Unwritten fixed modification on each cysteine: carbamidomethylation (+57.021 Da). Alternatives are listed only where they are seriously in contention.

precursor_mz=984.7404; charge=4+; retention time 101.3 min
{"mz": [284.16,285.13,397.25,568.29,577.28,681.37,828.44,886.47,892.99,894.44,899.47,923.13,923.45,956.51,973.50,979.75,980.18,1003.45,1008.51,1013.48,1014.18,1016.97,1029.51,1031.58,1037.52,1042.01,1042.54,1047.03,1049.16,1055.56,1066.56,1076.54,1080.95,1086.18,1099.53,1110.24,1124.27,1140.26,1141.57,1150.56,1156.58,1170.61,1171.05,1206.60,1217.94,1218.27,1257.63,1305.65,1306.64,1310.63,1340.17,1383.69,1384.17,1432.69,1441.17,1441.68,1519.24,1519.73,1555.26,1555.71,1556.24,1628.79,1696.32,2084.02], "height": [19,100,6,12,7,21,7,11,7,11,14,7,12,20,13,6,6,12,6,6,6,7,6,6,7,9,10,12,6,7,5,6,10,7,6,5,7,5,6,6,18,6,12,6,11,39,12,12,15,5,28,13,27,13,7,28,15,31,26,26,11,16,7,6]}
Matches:
1) HFPSVIFAGVDSPGDVLDHTYQELFRAGGFVISDDK | 90%
Mods: none | Molecular formula: C180H263N45O55 | Calculated monoisotopic mass: 3934.9166 Da | Mass error: +4.0 ppm | Intensity explained: 54% | Source protein: Protein TASOR 2 (TASOR2, Q5VWN6) | Neutral mass: 3934.932 Da | Stretches of unproven order: H1-F2, P3-S4, P13-L17, T20-R26, A27-V31, I32-K36
Fragment assignments: 577.28 -> y5 | 1008.51 -> y10 | 973.50 -> y17^2+ | 1042.01 -> y18^2+ | 1099.53 -> y19^2+ | 1340.17 -> y24^2+ | 1383.69 -> y25^2+ | 1441.17 -> y26^2+ | 1519.24 -> y28^2+ | 1156.58 -> y32^3+ | 1217.94 -> y34^3+ | 285.13 -> b2 | 568.29 -> b5 | 681.37 -> b6 | 828.44 -> b7 | 899.47 -> b8 | 956.51 -> b9 | 1055.56 -> b10 | 1170.61 -> b11 | 1257.63 -> b12 | 1432.69 -> y26-NH3^2+ | 1037.52 -> b20-H2O^2+ | 1519.73 -> b28-H2O^2+ | 284.16 -> internal-PSV | 397.25 -> internal-PSVI | 1218.27 -> y34^3+ 13C

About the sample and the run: Taxonomy: Homo sapiens. The sample: strain: U2OS; treatment: hydroxyurea; time: 24 h; extract: His10-SUMO-2 conjugate purification (denaturing). The proteins were cleaved with trypsin. Fragmentation was carried out by HCD.